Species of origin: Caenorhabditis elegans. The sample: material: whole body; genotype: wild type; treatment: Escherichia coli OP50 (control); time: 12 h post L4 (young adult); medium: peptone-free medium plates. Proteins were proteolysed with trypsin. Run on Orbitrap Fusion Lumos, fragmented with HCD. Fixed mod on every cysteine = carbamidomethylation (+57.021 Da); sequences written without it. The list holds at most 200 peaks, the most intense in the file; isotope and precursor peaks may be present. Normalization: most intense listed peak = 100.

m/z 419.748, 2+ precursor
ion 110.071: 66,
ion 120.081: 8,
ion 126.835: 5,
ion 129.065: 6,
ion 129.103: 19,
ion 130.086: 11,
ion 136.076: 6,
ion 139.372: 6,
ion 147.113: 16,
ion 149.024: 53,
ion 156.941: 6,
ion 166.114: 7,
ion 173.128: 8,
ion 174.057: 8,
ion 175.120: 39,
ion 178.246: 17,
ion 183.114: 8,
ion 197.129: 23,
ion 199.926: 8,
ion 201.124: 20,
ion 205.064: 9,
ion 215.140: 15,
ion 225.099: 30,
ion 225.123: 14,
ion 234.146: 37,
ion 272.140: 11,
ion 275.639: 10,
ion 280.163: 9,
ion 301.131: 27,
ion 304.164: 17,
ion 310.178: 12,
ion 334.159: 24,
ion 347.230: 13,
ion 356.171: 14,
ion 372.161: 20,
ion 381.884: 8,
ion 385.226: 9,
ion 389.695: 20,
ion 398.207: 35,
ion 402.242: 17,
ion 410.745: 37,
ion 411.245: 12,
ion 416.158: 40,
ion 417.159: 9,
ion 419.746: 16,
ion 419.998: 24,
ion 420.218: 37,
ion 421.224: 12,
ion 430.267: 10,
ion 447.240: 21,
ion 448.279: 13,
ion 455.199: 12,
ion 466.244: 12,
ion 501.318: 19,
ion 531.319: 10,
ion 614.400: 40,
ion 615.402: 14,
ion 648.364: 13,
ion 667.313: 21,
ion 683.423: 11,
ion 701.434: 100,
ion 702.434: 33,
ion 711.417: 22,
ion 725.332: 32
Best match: HSLVLNR
Confidence: fairly high
Other candidates: nothing close
Bond coverage: 4 of 6
Protein match: Twitchin (unc-22, Q23551)
Species: Caenorhabditis elegans
Stretches of unproven order: V4-N6
Peak assignments:
- y6, 701.434
- immonium H, 110.071
- y5, 614.400
- y1, 175.120
- prec-H2O++, 410.745
- y6 isotope, 702.434
- b2, 225.099
- y4, 501.318
- y5 isotope, 615.402
- prec-H2O++ isotope, 411.245
- y2-NH3, 272.140
- y6-H2O, 683.423